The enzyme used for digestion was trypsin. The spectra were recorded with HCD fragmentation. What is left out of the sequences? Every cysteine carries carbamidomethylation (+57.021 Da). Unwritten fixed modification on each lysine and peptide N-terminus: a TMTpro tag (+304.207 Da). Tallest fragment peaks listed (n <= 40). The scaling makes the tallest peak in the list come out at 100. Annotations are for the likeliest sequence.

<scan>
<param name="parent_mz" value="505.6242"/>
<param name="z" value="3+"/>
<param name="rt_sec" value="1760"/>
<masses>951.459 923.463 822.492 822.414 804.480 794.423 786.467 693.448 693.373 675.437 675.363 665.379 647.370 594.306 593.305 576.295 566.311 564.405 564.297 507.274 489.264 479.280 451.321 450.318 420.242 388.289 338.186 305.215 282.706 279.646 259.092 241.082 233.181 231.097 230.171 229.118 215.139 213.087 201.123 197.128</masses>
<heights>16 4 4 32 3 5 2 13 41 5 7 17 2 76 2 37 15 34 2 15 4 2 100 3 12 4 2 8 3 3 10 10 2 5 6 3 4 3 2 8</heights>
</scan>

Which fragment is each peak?
y1 +K 451.321, y2 +L 564.405, y2^2+ 282.706, y3 +E 693.448, y4 +E 822.492, b1 +D 420.242, b2 +S 507.274, b3 +S 594.306, b4 +V 693.373, b5 +E 822.414, b6 +E 951.459, y3-18 675.437, y4-18 804.480, b2-18 489.264, b3-18 576.295, b4-18 675.363, a2 479.280, a3 566.311, a4 665.379, a5 794.423, a6 923.463, int(VE-28) 201.123, int(VE) 229.118, int(EE-28) 231.097, int(EE-18) 241.082, int(EE) 259.092, tag ion 305.215

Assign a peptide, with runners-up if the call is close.
DSSVEELK
Probability correct: 99%

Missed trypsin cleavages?
It has none.

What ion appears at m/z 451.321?
m/z 451.321 corresponds to y1, i.e. the last residue (K), charge 1+.

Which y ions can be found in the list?
y1, y2, y3 and y4.

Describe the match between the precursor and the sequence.
We calculate m/z 505.6234, so the error is +1.5 ppm.